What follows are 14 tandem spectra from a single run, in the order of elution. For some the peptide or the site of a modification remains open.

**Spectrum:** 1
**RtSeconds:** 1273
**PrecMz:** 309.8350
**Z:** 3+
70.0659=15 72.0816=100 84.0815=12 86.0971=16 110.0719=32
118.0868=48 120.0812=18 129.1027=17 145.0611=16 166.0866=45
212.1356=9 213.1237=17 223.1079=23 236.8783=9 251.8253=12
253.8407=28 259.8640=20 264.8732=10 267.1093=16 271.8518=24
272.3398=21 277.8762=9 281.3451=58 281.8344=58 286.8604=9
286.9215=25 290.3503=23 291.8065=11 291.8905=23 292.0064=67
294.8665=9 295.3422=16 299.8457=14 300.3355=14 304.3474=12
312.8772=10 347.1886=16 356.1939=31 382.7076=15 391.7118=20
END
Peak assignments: 118.0868 y1 +V, 267.1093 b2 +HE, 72.0816 Imm-V, 84.0815 Imm-K-NH3, 110.0719 Imm-H
Candidate: HETKGSVAV (0.50)

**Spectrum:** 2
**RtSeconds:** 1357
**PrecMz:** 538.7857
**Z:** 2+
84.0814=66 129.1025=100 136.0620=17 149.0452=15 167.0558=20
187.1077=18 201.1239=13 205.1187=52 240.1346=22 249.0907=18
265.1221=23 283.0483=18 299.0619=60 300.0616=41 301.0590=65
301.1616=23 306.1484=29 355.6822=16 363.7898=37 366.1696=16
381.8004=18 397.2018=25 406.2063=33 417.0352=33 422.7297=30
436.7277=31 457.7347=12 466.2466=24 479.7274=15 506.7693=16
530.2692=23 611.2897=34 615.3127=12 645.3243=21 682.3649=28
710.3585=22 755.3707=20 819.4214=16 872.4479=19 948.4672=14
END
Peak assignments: 205.1187 y2 +SV, 819.4214 y8, 948.4672 y9 +E, 645.3243 b6, 872.4479 b8 +QV, 436.7277 b8++, 187.1077 y2-H2O, 240.1346 b2-H2O, 755.3707 b7-H2O, 530.2692 prec-NH3++, 84.0814 Imm-K-NH3
Candidate: KEDGSKQVSV (0.90)

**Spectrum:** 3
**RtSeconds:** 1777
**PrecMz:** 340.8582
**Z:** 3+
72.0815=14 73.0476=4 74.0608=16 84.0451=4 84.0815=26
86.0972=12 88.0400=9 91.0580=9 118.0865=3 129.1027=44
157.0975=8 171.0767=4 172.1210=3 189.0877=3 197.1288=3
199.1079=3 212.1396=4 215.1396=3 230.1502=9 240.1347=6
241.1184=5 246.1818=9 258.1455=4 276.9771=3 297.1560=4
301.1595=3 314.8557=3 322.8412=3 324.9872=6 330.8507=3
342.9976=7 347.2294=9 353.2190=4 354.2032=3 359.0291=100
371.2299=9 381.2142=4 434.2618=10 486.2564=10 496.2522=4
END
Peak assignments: 118.0865 y1 +V, 246.1818 y2 +K, 347.2294 y3 +T, 434.2618 y4 +S, 258.1455 b2 +KE, 371.2299 b3 +I, 486.2564 b4 +D, 240.1347 b2-H2O, 241.1184 b2-NH3, 353.2190 b3-H2O, 354.2032 b3-NH3, 230.1502 a2, 72.0815 Imm-V, 74.0608 Imm-T, 84.0451 Imm-E-H2O, 84.0815 Imm-K-NH3, 86.0972 Imm-L/I, 88.0400 Imm-D
Candidate: KEIDTSTKV (0.99)

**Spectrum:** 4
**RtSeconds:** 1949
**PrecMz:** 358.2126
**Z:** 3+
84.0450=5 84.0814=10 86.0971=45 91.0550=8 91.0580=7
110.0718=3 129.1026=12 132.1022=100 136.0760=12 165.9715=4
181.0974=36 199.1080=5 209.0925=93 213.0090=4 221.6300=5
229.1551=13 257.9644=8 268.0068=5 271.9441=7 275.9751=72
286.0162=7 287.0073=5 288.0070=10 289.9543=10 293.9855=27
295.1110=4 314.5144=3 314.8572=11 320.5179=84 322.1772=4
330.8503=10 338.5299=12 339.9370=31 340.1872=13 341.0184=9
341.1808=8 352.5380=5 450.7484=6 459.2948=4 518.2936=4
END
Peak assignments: 132.1022 y1 +L, 518.2936 y4 +TER, 221.6300 b3++ +RER, 352.5380 prec-NH3+++, 84.0450 Imm-E-H2O, 86.0971 Imm-L/I
Candidate: RERLTERL (0.50)

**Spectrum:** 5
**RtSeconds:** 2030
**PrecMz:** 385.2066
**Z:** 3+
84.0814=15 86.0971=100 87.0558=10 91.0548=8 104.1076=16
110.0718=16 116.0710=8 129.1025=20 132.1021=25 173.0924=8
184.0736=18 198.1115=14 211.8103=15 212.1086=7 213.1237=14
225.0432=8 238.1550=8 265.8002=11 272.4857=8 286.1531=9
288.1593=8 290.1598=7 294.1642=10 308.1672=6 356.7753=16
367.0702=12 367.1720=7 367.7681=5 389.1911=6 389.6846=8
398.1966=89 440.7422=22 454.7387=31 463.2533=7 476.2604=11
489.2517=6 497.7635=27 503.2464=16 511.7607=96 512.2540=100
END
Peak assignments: 132.1021 y1 +L, 286.1531 b2 +RE, 212.1086 b3++ +H, 290.1598 b4++ +R, 398.1966 b6++ +SE, 454.7387 b7++ +L, 511.7607 b8++ +N, 389.1911 b6-H2O++, 389.6846 b6-NH3++, 503.2464 b8-NH3++, 86.0971 Imm-L/I, 87.0558 Imm-N, 110.0718 Imm-H
Candidate: REHRSELNL (0.99)

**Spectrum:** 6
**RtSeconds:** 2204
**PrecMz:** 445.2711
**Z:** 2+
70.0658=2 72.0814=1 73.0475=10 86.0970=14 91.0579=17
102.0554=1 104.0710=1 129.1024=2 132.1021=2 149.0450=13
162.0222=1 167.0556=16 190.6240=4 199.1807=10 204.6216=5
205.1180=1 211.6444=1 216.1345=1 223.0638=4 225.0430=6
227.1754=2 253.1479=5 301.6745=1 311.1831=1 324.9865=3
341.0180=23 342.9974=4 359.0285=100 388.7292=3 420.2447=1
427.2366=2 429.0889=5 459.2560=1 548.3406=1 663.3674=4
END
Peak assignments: 205.1180 y2 +SV, 420.2447 y4 +SK, 548.3406 y5 +K, 663.3674 y6 +D, 388.7292 y7++ +I, 227.1754 b2 +II, 199.1807 a2, 72.0814 Imm-V, 86.0970 Imm-L/I
Candidate: IIDKSKSV (0.90)

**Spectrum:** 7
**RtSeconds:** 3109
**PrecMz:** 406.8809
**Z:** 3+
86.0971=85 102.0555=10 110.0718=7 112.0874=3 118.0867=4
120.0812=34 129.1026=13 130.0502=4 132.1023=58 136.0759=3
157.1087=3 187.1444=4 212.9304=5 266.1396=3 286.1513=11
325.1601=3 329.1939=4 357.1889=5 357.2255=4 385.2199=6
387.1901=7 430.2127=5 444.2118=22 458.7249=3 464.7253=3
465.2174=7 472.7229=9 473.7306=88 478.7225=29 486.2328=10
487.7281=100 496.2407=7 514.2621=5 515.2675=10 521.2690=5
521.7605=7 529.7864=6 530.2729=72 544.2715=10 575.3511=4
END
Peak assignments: 132.1023 y1 +L, 286.1513 b2 +RE, 357.1889 b3 +A, 486.2328 b4 +E, 387.1901 b6++ +MR, 444.2118 b7++ +N, 487.7281 b8++ +S, 544.2715 b9++ +I, 478.7225 b8-H2O++, 329.1939 a3, 86.0971 Imm-L/I, 102.0555 Imm-E, 112.0874 Imm-R-NH3
Candidate: REAEMRNSIL (0.99)

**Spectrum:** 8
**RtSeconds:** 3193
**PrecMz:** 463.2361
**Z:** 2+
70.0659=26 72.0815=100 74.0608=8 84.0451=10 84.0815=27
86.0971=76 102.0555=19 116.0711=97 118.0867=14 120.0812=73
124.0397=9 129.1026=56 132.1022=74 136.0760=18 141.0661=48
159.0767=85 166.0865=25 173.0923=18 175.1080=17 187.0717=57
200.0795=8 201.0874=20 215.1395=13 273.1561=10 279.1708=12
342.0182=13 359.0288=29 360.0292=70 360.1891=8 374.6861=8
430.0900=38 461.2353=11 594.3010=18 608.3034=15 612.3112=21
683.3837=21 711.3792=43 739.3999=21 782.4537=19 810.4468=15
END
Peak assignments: 132.1022 y1 +L, 279.1708 y2 +F, 739.3999 y7, 187.0717 b2 +GE, 159.0767 a2, 273.1561 int. SGK, 360.1891 int. SGKS, 74.0608 Imm-T, 84.0451 Imm-E-H2O, 84.0815 Imm-K-NH3, 86.0971 Imm-L/I, 102.0555 Imm-E, 120.0812 Imm-F
Candidate: GESGKSTFL (0.70) or GESGKSTFI (0.20)
The sequence fits with Ile and with Leu.

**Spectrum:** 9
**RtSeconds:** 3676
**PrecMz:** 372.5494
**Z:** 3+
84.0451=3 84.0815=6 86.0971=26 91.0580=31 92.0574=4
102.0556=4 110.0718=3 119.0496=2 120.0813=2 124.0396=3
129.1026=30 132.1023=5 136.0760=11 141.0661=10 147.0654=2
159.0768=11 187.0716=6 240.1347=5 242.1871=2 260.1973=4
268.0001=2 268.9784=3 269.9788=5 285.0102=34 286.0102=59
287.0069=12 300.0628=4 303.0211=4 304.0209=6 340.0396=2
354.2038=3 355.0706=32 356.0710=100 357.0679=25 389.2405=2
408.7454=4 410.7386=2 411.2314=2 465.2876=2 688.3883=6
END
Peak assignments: 132.1023 y1 +L, 260.1973 y2 +K, 389.2405 y3 +E, 688.3883 y6 +GEL, 408.7454 y7++ +K, 465.2876 y8++ +L, 187.0716 b2 +GE, 242.1871 y2-H2O, 159.0768 a2, 84.0451 Imm-E-H2O, 84.0815 Imm-K-NH3, 86.0971 Imm-L/I, 102.0556 Imm-E
Candidate: GELKGELEKL (0.90)

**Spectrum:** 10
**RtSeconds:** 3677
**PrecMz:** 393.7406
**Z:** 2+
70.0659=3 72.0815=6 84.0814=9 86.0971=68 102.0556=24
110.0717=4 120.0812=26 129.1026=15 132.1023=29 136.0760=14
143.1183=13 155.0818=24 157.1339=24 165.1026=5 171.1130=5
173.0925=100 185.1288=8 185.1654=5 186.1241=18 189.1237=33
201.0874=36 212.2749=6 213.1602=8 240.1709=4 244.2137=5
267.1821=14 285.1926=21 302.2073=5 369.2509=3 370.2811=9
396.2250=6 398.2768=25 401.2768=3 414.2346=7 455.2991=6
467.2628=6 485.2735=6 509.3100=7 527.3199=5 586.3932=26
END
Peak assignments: 132.1023 y1 +L, 189.1237 y2 +G, 302.2073 y3 +I, 401.2768 y4 +V, 586.3932 y6 +GK, 201.0874 b2 +AE, 485.2735 b5 +GKV, 171.1130 y2-H2O, 467.2628 b5-H2O, 173.0925 a2, 185.1654 int. VI-CO, 186.1241 int. GK, 213.1602 int. VI, 285.1926 int. GKV, 398.2768 int. GKVI, 414.2346 int. EGKV, 72.0815 Imm-V, 84.0814 Imm-K-NH3, 86.0971 Imm-L/I, 102.0556 Imm-E
Candidate: AEGKVIGL (0.90)

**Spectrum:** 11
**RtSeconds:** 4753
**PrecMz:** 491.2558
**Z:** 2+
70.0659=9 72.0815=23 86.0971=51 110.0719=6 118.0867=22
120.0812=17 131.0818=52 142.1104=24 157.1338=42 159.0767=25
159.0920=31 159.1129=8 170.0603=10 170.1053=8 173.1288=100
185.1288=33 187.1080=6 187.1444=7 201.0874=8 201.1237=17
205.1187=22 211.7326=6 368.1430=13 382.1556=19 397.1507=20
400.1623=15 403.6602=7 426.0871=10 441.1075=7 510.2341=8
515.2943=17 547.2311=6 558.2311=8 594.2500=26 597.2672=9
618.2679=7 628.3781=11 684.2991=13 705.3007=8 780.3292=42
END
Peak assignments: nothing assigned
Candidate: no peptide assigned

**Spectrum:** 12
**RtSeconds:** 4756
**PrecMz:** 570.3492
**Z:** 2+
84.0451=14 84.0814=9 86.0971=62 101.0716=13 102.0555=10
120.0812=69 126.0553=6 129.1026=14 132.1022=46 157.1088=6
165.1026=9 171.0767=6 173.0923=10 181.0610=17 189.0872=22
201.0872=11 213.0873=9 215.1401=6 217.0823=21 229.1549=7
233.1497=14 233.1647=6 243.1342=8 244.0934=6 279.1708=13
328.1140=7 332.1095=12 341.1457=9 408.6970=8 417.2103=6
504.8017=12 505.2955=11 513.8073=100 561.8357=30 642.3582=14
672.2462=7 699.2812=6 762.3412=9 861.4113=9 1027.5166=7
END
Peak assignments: 132.1022 y1 +L, 642.3582 b6, 504.8017 b9++ +PLR, 561.8357 prec-NH3++, 84.0451 Imm-E-H2O, 86.0971 Imm-L/I, 102.0555 Imm-E
Candidate: RELGSVPLRL (0.60)

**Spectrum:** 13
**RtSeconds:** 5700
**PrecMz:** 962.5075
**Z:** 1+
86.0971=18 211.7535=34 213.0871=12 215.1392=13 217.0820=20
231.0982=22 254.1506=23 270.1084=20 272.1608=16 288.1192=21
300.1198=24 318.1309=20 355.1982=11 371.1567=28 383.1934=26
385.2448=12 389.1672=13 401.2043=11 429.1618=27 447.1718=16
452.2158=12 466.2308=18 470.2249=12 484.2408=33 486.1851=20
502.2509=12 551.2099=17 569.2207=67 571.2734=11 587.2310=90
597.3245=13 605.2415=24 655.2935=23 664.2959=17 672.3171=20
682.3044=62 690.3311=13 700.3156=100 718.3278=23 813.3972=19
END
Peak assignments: 217.0820 b2 +SE, 318.1309 b3 +T, 447.1718 b4 +E, 605.2415 b6 +GT, 718.3278 b7 +L, 429.1618 b4-H2O, 486.1851 b5-H2O, 587.2310 b6-H2O, 700.3156 b7-H2O, 813.3972 b8-H2O, 690.3311 a7, 254.1506 int. GTL-H2O, 270.1084 int. TEG-H2O, 272.1608 int. GTL, 288.1192 int. TEG, 385.2448 int. GTLI, 389.1672 int. TEGT, 401.2043 int. EGTL, 86.0971 Imm-L/I
Candidate: SETEGTLIL (0.90) or DTTALESLI (0.05)
More than one sequence is compatible with the scan.

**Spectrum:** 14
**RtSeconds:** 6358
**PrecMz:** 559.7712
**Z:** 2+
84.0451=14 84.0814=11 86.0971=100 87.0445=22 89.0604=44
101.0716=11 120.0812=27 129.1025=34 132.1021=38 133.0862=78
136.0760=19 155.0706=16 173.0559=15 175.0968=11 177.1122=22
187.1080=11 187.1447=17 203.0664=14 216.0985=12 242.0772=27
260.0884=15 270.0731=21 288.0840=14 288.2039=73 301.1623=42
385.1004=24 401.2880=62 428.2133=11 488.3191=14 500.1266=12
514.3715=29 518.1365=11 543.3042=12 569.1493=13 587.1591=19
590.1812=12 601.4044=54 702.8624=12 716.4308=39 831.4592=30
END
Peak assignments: nothing assigned
Candidate: not identified

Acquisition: Origin (species): Homo sapiens. Sample conditions: strain: HAP1; material: cultured cells; extract: HLA class I immunopeptides (W6/32 immunoprecipitation). The spectra come from peptides that were not subjected to protease digestion. Tandem mass spectra were obtained on Q Exactive HF by means of HCD fragmentation.